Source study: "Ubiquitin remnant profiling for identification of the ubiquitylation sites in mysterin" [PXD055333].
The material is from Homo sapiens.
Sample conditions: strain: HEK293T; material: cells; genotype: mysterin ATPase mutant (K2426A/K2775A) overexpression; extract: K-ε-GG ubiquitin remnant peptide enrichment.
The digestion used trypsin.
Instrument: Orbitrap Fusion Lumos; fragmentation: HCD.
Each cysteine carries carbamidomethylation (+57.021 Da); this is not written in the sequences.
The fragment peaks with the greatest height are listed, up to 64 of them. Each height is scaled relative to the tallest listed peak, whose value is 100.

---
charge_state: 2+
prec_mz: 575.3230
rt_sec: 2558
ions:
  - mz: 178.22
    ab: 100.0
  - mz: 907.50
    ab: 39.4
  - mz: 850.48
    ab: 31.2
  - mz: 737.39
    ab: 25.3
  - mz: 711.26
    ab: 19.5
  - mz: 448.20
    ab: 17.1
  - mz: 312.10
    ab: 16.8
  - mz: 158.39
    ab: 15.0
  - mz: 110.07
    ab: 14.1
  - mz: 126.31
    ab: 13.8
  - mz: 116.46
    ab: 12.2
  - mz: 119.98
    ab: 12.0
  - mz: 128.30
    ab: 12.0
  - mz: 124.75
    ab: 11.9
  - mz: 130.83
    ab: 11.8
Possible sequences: {"K[+114.0429]GLAYIQSR": "high"}
Mods: a diglycine remnant of ubiquitin on K1
Chemical formula: C50H84N16O15
Calculated mass: 1148.6302 Da
Explained intensity: 27%
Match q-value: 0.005
Species: Homo sapiens
Residues whose order the peaks leave open: A4-R9
Fragment assignments:
* 737.39 = y6
* 850.48 = y7
* 907.50 = y8